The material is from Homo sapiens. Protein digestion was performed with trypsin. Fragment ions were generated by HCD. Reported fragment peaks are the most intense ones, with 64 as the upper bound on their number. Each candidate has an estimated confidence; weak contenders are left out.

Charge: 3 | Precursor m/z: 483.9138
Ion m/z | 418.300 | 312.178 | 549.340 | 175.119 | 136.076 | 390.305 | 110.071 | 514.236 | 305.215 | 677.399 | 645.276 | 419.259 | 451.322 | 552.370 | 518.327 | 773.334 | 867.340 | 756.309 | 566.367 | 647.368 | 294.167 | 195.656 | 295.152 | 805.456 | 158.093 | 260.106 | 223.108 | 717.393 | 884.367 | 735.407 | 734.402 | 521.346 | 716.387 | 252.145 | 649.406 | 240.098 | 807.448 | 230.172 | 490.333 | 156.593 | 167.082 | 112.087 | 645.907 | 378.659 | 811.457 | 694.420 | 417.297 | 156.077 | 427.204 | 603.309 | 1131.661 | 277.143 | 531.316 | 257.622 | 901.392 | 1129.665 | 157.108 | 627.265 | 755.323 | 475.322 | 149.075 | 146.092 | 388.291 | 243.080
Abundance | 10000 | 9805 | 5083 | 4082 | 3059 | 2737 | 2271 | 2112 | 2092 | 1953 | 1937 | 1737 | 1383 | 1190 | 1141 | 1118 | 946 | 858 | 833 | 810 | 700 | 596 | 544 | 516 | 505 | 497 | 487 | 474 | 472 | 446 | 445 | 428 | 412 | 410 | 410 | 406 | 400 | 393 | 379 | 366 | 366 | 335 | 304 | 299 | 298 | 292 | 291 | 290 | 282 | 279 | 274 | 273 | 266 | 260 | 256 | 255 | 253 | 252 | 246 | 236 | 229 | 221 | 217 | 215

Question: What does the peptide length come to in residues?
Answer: Peptide length = 9 residues.

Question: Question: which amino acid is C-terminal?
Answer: R (arginine).

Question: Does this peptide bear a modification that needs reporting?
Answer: Yes. To be listed: a TMTpro tag on the N-terminus.

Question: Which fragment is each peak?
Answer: 175.119 (y1+), 312.178 (y2+), 156.593 (y2++), 427.204 (y3+), 514.236 (y4+), 257.622 (y4++), 645.276 (y5+), 773.334 (y6+), 901.392 (y7+), 418.300 (b1+), 549.340 (b2+), 677.399 (b3+), 805.456 (b4+), 157.108 (y1-H2O+), 158.093 (y1-NH3+), 294.167 (y2-H2O+), 295.152 (y2-NH3+), 627.265 (y5-H2O+), 755.323 (y6-H2O+), 756.309 (y6-NH3+), 378.659 (y6-NH3++), 884.367 (y7-NH3+), 390.305 (a1+), 521.346 (a2+), 649.406 (a3+), 260.106 (internal-MQ), 110.071 (Imm-H), 112.087 (Imm-R-NH3), 305.215 (tag ion)

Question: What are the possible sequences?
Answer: (+304.21)-IMQQMSDHR
Estimated probability: 99%

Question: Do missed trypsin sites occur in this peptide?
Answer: There are none.